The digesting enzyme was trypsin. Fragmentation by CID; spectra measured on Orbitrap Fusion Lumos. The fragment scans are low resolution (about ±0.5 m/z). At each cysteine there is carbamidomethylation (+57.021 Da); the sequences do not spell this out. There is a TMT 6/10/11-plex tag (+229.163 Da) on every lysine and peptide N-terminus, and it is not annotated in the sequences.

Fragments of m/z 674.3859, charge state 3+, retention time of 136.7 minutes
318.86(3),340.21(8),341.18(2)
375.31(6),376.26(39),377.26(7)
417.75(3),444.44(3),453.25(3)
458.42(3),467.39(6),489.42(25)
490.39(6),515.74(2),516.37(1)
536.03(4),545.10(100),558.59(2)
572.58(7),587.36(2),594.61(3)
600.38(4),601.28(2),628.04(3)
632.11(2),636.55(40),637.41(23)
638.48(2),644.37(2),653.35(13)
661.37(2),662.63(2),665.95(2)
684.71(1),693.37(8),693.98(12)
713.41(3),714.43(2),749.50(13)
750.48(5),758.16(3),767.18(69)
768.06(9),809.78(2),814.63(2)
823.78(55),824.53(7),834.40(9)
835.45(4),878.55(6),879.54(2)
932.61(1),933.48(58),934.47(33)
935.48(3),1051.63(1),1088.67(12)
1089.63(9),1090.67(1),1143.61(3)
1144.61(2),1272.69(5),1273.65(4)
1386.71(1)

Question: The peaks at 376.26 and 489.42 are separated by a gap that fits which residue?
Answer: The residue mass of leucine or isoleucine (L/I) is 113.08, which matches the gap of 113.16.

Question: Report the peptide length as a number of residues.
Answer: Peptide length = 13 residues.

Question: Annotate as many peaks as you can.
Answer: y1+ +K = 376.26, y2+ +I = 489.42, y3+ +M(ox) = 636.55, y3++ = 318.86, y4+ +I = 749.50, y4++ = 375.31, y5+ +E = 878.55, y7+ +PL = 1088.67, y7++ = 545.10, y8++ +V = 594.61, b3+ +LDE = 587.36, b4+ +G = 644.37, b5+ +W(kyn) = 834.40, b6+ +V = 933.48, b6++ = 467.39, b7++ +P = 515.74, b8+ +L = 1143.61, b8++ = 572.58, b9+ +E = 1272.69, b10++ +I = 693.37, b11++ +M(ox) = 767.18, b12++ +I = 823.78, y7-H2O++ = 536.03, b9-H2O++ = 628.04, b12-H2O++ = 814.63, y1+ isotope = 377.26, y2+ isotope = 490.39, y4+ isotope = 750.48, b5+ isotope = 835.45, y5+ isotope = 879.54, b6+ isotope = 934.47, y7+ isotope = 1089.63, b8+ isotope = 1144.61, b9+ isotope = 1273.65

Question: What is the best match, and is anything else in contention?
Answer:
1. LDEGW(kyn)VPLEIM(ox)IK (very likely)

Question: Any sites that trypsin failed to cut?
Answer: Zero.

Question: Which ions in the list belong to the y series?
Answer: y1, y2, y3, y4, y5, y7 and y8.

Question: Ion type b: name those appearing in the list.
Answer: b3, b4, b5, b6, b7, b8, b9, b10, b11 and b12.